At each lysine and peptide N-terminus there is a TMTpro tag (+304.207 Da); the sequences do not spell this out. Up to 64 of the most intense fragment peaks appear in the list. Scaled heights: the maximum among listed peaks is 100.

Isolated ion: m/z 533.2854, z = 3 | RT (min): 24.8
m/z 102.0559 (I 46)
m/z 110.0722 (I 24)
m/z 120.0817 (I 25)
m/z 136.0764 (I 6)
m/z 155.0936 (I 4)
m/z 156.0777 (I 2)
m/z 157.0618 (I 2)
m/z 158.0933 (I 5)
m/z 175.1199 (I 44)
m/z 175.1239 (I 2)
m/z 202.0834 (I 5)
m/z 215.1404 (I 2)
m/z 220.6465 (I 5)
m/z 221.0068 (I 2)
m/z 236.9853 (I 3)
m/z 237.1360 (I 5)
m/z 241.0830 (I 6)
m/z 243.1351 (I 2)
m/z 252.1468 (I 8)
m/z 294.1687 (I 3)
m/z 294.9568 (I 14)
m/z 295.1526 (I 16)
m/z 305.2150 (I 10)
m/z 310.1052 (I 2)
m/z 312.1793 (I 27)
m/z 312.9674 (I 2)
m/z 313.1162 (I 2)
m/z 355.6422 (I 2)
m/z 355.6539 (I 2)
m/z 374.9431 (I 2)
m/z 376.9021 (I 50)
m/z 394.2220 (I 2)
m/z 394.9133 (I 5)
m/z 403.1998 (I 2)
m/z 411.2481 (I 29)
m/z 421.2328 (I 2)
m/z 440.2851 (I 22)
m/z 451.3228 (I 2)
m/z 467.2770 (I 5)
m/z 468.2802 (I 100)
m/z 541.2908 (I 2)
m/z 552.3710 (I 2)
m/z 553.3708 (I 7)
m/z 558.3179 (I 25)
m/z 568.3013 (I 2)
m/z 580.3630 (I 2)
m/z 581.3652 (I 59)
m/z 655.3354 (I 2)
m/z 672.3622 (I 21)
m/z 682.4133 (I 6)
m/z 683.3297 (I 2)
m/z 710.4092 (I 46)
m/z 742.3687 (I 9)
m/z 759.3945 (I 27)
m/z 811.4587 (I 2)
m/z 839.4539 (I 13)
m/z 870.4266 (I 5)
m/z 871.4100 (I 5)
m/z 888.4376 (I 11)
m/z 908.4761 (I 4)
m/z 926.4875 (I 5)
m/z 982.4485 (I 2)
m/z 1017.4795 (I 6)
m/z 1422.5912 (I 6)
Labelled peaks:
mz,ion
175.1199,y1
312.1793,y2
411.2481,y3
558.3179,y4
672.3622,y5
759.3945,y6
888.4376,y7
1017.4795,y8
468.2802,b1
581.3652,b2
710.4092,b3
839.4539,b4
926.4875,b5
158.0933,y1-NH3
294.1687,y2-H2O
295.1526,y2-NH3
394.2220,y3-NH3
541.2908,y4-NH3
655.3354,y5-NH3
742.3687,y6-NH3
870.4266,y7-H2O
871.4100,y7-NH3
908.4761,b5-H2O
440.2851,a1
553.3708,a2
682.4133,a3
811.4587,a4
202.0834,int(SN)
215.1404,int(LE-CO)
237.1360,int(VH)
243.1351,int(LE)
102.0559,imm(E)
110.0722,imm(H)
120.0817,imm(F)
136.0764,imm(Y)
305.2150,intact tag
Leading candidate: YLEESNFVHR (0.99)
Molecular formula: C66[13C]7H109N17[15N]2O21
Error: +7.7 ppm
Matched intensity: 82%
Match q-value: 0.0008
Species: Mus musculus
Precursor neutral mass: 1596.834 Da

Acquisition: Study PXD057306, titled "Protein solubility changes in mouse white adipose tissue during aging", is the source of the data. Sampled organism(s): Mus musculus. The sample: run type: fraction series; material: white adipose tissue; fraction: basic pH reverse phase fraction 26. Digestion was done with trypsin. Fragmentation by HCD; spectra measured on Q Exactive HF.